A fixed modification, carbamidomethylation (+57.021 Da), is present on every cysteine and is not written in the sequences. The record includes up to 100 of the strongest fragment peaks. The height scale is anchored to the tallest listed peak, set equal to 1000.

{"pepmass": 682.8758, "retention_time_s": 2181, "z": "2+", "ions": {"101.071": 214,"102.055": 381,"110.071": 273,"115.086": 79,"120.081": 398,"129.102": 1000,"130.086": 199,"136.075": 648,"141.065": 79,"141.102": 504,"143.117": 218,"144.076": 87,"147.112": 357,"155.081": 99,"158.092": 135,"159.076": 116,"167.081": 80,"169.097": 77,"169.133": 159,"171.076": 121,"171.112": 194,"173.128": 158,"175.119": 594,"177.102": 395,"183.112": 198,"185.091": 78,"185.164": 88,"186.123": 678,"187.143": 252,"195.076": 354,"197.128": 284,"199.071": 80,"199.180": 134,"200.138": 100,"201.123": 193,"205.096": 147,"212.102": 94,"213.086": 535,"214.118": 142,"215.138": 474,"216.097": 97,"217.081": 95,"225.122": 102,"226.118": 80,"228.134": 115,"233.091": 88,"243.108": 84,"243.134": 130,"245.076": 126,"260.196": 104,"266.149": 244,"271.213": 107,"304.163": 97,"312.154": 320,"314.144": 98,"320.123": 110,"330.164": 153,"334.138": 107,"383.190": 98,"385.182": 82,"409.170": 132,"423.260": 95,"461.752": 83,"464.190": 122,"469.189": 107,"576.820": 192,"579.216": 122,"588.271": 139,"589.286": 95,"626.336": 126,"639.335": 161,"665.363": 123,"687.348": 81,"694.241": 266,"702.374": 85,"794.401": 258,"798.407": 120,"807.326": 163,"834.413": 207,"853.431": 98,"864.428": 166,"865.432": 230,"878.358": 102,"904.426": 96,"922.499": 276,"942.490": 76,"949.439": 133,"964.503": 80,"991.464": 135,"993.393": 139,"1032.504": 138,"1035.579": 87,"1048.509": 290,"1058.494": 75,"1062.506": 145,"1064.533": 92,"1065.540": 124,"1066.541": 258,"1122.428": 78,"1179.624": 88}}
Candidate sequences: {"ISEIKETEIFR": "90%"}
PTMs: none | Monoisotopic mass: 1363.7347 Da | Intensity explained: 19% | Neutral mass: 1363.737 Da
Marked peaks:
175.119 y1
665.363 y5
794.401 y6
922.499 y7
461.752 y7++
1035.579 y8
626.336 y10++
201.123 b2
330.164 b3
158.092 y1-NH3
183.112 b2-H2O
312.154 b3-H2O
173.128 a2
102.055 E immonium
120.081 F immonium

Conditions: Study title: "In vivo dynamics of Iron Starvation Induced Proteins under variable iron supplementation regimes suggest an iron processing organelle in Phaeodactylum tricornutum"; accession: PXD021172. Derived from Phaeodactylum tricornutum. Experimental condition: material: cells. The proteins were cleaved with trypsin. Acquisition was done on Q Exactive Plus.